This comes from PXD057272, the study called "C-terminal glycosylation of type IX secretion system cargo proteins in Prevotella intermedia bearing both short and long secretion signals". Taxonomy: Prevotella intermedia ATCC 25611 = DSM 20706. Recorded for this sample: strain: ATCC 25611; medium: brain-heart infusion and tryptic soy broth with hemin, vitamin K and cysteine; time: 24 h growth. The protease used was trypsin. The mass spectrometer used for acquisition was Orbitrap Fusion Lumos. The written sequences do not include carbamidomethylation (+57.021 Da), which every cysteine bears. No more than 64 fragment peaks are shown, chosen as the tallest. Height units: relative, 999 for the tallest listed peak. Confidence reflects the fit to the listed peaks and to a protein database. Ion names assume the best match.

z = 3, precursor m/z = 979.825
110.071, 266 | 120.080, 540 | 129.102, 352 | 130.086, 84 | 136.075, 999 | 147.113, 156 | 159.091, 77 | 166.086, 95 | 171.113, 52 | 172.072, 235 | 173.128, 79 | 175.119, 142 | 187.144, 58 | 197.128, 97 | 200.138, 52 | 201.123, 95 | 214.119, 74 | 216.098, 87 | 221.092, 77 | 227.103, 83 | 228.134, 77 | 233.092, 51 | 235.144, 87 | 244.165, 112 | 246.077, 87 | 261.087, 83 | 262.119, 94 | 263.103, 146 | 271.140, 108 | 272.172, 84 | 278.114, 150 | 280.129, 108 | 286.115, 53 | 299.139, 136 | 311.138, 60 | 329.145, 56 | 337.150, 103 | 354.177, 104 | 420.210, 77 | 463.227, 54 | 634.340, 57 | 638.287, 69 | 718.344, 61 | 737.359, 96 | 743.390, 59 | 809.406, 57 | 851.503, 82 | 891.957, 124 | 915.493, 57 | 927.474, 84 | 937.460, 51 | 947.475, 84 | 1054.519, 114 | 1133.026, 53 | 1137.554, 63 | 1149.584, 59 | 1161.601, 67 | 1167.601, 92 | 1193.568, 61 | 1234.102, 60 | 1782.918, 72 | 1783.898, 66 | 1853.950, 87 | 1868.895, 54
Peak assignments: {"147.113": "y1", "420.210": "y4", "634.340": "y6", "1054.519": "y9", "1167.601": "y10", "1782.918": "y15", "891.957": "y15^2", "1853.950": "y16", "927.474": "y16^2", "1234.102": "y22^2", "172.072": "b2", "271.140": "b3", "129.102": "y1-H2O", "130.086": "y1-NH3", "1149.584": "y10-H2O", "354.177": "b4-H2O", "1137.554": "b12-H2O", "329.145": "int. DVN", "120.080": "immonium F"}
Suggested sequence: GNVTVGDVNDIAPFENKICFLTLSGEK, probability 90%
Modified residues: only the fixed ones
Calculated mass: 2936.4590 Da
Backbone bonds with an ion: 10 of 26
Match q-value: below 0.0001
Observed mass: 2936.453 Da